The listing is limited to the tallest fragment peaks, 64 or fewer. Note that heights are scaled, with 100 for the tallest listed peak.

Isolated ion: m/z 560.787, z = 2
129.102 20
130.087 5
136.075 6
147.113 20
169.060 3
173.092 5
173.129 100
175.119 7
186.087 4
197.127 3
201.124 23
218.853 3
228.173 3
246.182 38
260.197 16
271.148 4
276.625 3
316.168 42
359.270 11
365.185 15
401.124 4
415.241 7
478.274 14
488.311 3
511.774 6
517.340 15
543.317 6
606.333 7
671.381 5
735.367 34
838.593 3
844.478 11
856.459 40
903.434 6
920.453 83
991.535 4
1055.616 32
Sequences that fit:
  SLGQEQLM(ox)AK: 99%
Elemental formula: C46H81N13O17S
Theoretical neutral mass: 1119.5594 Da
Bond coverage: 7 of 9
Organism: Trichoplusia ni
Peak assignments: 129.102 y1-H2O | 130.087 y1-NH3 | 147.113 y1 | 173.129 a2 | 186.087 int. GQ | 201.124 b2 | 365.185 y3 | 478.274 y4 | 606.333 y5 | 735.367 y6 | 856.459 y8-CH4SO | 903.434 b8 | 920.453 y8

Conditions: The study covers Spodoptera frugiperda and Trichoplusia ni. Recorded for this sample: strain: High Five; material: cells; extract: tryptic peptides, high pH reversed-phase prefractionated; method: MaxQuant Andromeda peak list, HCD FTMS. Peptides were produced with trypsin as the protease. Fragments with a clear isotope pattern were recalculated as singly charged ions.